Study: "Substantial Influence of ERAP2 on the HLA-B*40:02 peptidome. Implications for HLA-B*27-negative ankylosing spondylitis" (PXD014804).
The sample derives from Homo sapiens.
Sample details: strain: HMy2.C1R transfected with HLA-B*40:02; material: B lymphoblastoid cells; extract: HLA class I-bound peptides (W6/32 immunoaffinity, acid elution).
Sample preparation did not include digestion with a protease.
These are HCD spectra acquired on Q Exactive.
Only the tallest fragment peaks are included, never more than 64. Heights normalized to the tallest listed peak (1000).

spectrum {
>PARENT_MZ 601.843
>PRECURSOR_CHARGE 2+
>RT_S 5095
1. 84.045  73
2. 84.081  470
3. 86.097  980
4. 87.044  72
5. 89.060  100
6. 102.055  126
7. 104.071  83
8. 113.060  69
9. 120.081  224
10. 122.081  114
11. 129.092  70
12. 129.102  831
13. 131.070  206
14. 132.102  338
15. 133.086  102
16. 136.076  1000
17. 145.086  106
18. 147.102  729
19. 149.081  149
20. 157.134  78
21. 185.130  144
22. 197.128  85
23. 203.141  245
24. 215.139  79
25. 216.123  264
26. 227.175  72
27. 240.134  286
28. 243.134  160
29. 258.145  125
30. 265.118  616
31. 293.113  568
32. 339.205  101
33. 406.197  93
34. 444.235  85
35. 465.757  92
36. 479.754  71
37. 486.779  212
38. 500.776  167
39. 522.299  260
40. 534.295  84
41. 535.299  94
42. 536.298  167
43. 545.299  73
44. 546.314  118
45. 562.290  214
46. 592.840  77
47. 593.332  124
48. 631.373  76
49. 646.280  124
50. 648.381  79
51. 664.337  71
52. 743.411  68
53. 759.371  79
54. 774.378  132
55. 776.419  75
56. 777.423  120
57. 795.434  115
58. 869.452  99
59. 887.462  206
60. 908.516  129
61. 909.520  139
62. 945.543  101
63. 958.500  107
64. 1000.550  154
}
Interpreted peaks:
y1	132.102
y2	203.141
y8	945.543
b2	258.145
b5	646.280
b6	774.378
b7	887.462
b7^2+	444.235
b8	1000.550
b8^2+	500.776
b9^2+	536.298
y2-H2O	185.130
b2-H2O	240.134
b7-H2O	869.452
p-H2O^2+	592.840
p-NH3^2+	593.332
imm. E-H2O	84.045
imm. K-NH3	84.081
imm. L/I	86.097
imm. E	102.055
Best hit: KESWDKILAL (confident)
Modifications: none; Elemental formula: C56H91N13O16; Calculated monoisotopic mass: 1201.6707 Da; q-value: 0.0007; Precursor neutral mass: 1201.671 Da; Order taken from the database: K1-E2, S3-D5